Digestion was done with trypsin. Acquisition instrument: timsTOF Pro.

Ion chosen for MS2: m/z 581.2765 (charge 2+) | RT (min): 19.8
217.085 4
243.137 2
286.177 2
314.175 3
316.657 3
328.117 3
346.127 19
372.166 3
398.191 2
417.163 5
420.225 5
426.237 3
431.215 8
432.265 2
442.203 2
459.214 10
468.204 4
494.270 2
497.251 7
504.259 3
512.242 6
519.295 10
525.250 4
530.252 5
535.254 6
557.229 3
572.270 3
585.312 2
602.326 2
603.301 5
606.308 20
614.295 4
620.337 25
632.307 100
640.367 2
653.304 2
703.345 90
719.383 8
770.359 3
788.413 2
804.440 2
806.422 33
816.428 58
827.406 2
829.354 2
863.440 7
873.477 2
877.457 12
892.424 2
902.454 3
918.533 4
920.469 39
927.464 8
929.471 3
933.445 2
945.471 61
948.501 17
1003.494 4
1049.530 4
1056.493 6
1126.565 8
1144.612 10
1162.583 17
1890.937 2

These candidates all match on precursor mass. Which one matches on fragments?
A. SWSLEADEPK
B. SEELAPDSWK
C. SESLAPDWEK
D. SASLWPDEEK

Answer B: SEELAPDSWK. Count of matched b and y ions: 0 for A, 12 for B, 2 for C and 0 for D.

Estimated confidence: very high, 99%
Identified fragments:
420.225 → y3
535.254 → y4
632.307 → y5
316.657 → y5++
703.345 → y6
816.428 → y7
945.471 → y8
217.085 → b2
346.127 → b3
459.214 → b4
530.252 → b5
829.354 → b8
614.295 → y5-H2O
927.464 → y8-H2O
1056.493 → y9-H2O
328.117 → b3-H2O
512.242 → b5-H2O
431.215 → a4
572.270 → prec-H2O++
314.175 → ELA internal
Further peaks fit a co-eluting peptide: ELGGWTSGTVR (2+, m/z 581.80): b2 243.137, y5 519.295, y6 620.337, y7 806.422, y8 863.440, y9 920.469